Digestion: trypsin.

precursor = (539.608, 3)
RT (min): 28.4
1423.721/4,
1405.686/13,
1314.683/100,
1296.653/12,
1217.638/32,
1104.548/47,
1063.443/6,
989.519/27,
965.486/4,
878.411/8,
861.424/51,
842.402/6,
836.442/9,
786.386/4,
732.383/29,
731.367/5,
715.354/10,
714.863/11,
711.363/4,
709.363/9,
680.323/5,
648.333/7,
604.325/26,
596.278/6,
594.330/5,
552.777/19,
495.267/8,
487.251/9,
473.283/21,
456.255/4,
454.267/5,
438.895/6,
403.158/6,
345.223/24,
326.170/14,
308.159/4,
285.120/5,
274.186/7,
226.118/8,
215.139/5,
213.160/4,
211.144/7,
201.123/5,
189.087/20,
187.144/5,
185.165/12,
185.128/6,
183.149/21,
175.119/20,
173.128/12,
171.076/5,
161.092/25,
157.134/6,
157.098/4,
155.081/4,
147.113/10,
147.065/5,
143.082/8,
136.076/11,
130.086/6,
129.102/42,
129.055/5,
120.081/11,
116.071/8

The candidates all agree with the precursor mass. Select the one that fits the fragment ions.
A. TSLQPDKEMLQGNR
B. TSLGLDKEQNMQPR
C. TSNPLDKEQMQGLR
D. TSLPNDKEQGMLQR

C.

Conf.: very high
Explained peaks: 161.092: a2, 171.076: b2-H2O, 175.119: y1, 183.149: int(PL-CO), 189.087: b2, 211.144: int(PL), 285.120: b3-H2O, 326.170: int(PLD), 345.223: y3, 454.267: int(PLDK), 456.255: y4-NH3, 473.283: y4, 495.267: y8^2, 552.777: y9^2, 604.325: y5, 711.363: int(PLDKEQ), 714.863: y12^2, 715.354: y6-NH3, 732.383: y6, 861.424: y7, 989.519: y8, 1104.548: y9, 1217.638: y10, 1314.683: y11